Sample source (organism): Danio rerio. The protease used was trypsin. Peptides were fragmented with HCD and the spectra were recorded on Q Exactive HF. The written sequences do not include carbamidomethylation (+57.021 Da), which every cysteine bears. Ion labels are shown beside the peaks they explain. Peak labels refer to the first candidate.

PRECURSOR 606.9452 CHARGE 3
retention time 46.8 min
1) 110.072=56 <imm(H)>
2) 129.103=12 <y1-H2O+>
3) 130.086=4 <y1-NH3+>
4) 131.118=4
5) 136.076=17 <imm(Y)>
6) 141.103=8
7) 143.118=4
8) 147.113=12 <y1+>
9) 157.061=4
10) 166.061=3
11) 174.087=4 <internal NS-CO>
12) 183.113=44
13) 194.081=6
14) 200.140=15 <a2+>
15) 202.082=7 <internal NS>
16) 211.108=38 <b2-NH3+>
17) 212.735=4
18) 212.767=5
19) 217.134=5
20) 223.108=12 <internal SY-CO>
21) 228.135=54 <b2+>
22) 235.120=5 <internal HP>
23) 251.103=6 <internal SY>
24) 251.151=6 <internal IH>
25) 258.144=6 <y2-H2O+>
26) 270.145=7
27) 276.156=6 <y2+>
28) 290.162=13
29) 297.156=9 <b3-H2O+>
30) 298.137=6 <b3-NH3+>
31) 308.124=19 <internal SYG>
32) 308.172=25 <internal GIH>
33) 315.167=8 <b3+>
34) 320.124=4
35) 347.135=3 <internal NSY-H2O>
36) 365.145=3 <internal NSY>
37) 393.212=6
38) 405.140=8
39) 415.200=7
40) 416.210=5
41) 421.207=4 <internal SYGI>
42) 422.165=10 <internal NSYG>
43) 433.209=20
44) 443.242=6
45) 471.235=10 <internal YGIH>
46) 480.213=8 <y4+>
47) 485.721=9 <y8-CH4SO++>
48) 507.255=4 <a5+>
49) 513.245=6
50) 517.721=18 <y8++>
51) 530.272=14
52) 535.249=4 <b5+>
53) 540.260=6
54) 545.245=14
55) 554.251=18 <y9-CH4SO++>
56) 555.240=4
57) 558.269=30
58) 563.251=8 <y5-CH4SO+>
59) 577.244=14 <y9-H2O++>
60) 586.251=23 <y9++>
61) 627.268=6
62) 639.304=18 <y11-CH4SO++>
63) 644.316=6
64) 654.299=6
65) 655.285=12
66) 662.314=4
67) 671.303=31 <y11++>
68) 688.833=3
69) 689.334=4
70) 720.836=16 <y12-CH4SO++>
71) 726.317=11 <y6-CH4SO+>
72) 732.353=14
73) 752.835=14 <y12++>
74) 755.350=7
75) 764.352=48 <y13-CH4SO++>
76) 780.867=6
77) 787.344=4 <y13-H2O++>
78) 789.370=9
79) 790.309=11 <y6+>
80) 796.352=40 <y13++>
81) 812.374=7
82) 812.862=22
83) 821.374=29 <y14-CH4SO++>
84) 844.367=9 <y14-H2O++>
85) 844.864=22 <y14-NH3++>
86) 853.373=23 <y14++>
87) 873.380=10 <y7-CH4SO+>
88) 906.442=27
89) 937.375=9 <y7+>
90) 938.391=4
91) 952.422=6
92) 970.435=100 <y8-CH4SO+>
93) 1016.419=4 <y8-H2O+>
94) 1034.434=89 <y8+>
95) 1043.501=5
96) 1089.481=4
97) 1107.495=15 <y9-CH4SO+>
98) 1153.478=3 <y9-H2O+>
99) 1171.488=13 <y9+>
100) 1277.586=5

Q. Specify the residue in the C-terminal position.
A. Lysine, symbol K.

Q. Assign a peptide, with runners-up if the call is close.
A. LNSYGIHPFYM[Oxidation]GM[Oxidation]EK - confident

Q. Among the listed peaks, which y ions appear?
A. y1, y2, y4, y6, y7, y8, y9, y11, y12, y13 and y14.

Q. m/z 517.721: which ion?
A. That's y8++ at m/z 517.721, in other words the last 8 residues (PFYMGMEK), charge 2+.

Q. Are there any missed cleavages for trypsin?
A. None present.

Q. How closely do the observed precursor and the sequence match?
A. +1.1 ppm, based on a calculated m/z of 606.9445.